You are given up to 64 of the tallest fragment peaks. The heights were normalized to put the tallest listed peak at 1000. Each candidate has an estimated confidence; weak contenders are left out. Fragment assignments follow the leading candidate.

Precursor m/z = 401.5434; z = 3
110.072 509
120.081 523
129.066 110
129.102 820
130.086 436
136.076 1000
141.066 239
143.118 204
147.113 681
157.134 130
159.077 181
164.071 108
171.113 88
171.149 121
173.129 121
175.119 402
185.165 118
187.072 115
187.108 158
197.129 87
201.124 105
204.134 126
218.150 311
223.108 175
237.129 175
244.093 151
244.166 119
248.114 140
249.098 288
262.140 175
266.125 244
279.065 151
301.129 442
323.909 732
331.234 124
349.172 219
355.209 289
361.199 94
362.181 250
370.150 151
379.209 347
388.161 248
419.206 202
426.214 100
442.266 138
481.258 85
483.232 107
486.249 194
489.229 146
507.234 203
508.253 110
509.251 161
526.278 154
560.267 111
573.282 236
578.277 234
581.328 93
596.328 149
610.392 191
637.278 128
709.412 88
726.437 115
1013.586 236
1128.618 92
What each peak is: y1 at 147.113 | y2 at 262.140 | y3 at 349.172 | y6 at 578.277 | b2 at 266.125 | b3 at 379.209 | b4 at 526.278 | y1-H2O at 129.102 | y1-NH3 at 130.086 | y5-H2O at 489.229 | y6-H2O at 560.267 | b2-H2O at 248.114 | b2-NH3 at 249.098 | b3-H2O at 361.199 | b3-NH3 at 362.181 | b4-NH3 at 509.251 | imm. H at 110.072 | imm. F at 120.081
Peptide call: QHLFVAGTSDK (high)
Formula: C53H83N15O17
Calculated monoisotopic mass: 1201.6091 Da
Matched intensity: 38%
Bond coverage: 7 of 10
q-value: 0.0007
Observed mass: 1201.608 Da
Stretches of unproven order: Q1-H2, A6-T8

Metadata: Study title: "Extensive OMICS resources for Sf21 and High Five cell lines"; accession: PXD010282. The study covers Spodoptera frugiperda and Trichoplusia ni. Experimental condition: strain: Sf21; material: cells; extract: tryptic peptides, high pH reversed-phase prefractionated; method: MaxQuant Andromeda peak list, HCD FTMS. Protease for the digest: trypsin. Where isotope peaks gave a fragment's charge, it was converted to its singly charged m/z.